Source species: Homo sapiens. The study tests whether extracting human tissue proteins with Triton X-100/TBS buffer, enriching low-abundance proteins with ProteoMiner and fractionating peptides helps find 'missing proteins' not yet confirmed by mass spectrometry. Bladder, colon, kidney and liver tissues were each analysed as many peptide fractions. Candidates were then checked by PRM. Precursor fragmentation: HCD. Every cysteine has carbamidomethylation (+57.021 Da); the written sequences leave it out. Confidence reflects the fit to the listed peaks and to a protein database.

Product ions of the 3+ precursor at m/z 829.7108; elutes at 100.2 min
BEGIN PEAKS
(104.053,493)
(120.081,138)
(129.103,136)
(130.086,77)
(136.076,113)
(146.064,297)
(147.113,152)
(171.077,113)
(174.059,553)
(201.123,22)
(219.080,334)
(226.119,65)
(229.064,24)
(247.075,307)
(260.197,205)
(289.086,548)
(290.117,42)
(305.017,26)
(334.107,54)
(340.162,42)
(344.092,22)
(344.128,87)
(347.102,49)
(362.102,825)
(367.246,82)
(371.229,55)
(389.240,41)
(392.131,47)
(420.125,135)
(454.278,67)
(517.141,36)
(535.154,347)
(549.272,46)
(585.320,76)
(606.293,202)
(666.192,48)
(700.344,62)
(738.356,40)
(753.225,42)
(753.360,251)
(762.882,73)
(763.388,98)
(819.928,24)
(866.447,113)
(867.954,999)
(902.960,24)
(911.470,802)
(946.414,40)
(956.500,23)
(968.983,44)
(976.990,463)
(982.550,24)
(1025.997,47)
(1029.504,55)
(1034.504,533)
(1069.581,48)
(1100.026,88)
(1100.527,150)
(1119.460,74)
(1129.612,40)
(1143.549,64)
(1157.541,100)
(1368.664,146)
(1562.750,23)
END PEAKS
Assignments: 104.053: M immonium; 120.081: F immonium; 129.103: y1-H2O; 130.086: y1-NH3; 136.076: Y immonium; 146.064: a1; 147.113: y1; 174.059: b1; 219.080: internal MS; 226.119: internal PQ; 247.075: internal DM; 260.197: y2; 289.086: b2; 334.107: internal DMS; 340.162: internal PQN; 347.102: internal GCE; 362.102: internal DMD; 367.246: internal PLR; 371.229: y3-H2O; 389.240: y3; 392.131: a3; 420.125: b3; 454.278: internal SPLR; 517.141: b4-H2O; 535.154: b4; 549.272: y4; 606.293: y5; 666.192: b5; 753.225: b6; 753.360: y6; 762.882: y12++; 763.388: y12++ iso1; 866.447: y7; 867.954: y14++; 902.960: y15-NH3++; 911.470: y15++; 976.990: y16++; 1025.997: y17-NH3++; 1029.504: y8; 1034.504: y17++; 1100.026: y18++; 1100.527: y18++ iso1; 1119.460: b9; 1143.549: y9; 1157.541: y19++; 1368.664: y11
Match: (ac)-MDMDMSPLRPQNYLFGCELK (0.99)
Cleavages seen: 17 of 19
Species: Homo sapiens
Neutral mass: 2486.111 Da